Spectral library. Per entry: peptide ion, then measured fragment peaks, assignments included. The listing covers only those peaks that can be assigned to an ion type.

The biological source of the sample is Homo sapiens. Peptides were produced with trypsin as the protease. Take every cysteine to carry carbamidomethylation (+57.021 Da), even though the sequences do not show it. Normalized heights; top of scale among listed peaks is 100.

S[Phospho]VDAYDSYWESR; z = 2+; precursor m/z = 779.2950
262.150|6 y2
284.125|5 b3-H3PO4
355.159|34 b4-H3PO4
382.099|12 b3
453.133|5 b4
465.157|12 internal-DAYD
518.224|7 b5-H3PO4
553.230|5 y8++
577.271|43 y4
588.207|10 a5
616.194|8 b5
633.254|19 b6-H3PO4
730.310|89 parent-H3PO4++
730.812|100 parent-H3PO4++ isotope
731.227|5 b6
740.337|18 y5
770.789|7 parent-NH3++
827.369|40 y6
883.348|7 b8-H3PO4
942.397|59 y7
1105.457|47 y8
1176.494|11 y9
1177.489|12 y9 isotope
Conf.: 99%

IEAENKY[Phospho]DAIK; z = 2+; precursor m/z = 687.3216
443.211|29 b4
522.206|27 b8++
530.745|24 y8++
540.228|33 b5-NH3
557.257|44 b5
566.255|33 y9++
621.774|63 y10-H2O++
622.266|36 y10-NH3++
630.774|100 y10++
678.321|31 parent-H2O++
678.813|35 parent-NH3++
689.286|50 y5
817.398|23 y6
931.430|46 y7
1060.478|27 y8
1131.512|25 y9
Conf.: 99%